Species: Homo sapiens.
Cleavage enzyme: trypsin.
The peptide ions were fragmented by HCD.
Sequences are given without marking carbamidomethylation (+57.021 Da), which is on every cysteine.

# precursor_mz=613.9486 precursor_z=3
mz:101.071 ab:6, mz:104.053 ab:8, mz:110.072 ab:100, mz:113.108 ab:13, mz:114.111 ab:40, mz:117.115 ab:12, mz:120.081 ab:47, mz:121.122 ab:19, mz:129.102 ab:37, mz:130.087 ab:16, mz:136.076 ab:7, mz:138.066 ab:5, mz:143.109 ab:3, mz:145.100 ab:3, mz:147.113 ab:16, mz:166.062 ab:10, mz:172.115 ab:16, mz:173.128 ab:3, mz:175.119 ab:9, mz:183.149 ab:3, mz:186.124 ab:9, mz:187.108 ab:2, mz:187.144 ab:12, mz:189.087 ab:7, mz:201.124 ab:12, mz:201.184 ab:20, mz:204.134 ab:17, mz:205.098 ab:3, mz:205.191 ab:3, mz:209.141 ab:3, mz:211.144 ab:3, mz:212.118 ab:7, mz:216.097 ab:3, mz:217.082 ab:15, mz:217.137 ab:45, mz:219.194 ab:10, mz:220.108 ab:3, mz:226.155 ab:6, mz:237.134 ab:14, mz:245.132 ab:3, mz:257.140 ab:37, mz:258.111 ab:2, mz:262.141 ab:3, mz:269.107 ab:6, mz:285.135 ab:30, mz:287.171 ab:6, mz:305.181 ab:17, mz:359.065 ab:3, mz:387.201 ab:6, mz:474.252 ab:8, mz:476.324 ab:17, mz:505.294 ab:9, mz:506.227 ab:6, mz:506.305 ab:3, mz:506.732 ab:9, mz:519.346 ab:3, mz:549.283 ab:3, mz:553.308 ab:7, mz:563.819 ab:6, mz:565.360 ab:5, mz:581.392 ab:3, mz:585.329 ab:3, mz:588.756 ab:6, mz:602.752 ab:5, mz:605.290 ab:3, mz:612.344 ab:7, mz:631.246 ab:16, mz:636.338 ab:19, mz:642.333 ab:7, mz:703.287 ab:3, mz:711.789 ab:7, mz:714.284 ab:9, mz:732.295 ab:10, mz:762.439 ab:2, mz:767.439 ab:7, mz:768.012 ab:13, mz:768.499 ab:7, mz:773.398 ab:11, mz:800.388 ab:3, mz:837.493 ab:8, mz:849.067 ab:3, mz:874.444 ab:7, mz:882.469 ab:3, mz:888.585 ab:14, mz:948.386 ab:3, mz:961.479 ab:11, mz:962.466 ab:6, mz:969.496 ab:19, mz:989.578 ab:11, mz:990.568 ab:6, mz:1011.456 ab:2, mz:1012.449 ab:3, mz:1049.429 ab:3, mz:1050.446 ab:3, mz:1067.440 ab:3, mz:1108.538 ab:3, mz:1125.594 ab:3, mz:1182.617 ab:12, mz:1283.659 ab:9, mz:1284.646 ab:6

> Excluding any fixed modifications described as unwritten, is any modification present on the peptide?
Negative.

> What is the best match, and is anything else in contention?
HFGSSDTFSTHMSLTGK
Reliability: 99%

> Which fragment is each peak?
- y1, 147.113
- y2, 204.134
- y3, 305.181
- y5, 505.294
- y6, 636.338
- y7, 773.398
- y7^2, 387.201
- y8, 874.444
- y9, 961.479
- y10, 1108.538
- y11^2, 605.290
- b2, 285.135
- b6, 631.246
- b7, 732.295
- b10, 1067.440
- b11^2, 602.752
- b13^2, 711.789
- y1-H2O, 129.102
- y1-NH3, 130.087
- y2-H2O, 186.124
- y2-NH3, 187.108
- y3-H2O, 287.171
- y4-NH3^2, 201.124
- b7-H2O, 714.284
- b9-H2O, 948.386
- b10-H2O, 1049.429
- a2, 257.140
- int ST, 189.087
- int FG, 205.098
- int DT, 217.082
- int HM, 269.107
- immonium M, 104.053
- immonium H, 110.072
- immonium F, 120.081

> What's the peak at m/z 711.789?
Assignment for m/z 711.789: b13^2, i.e. the first 13 residues (HFGSSDTFSTHMS), charge 2+.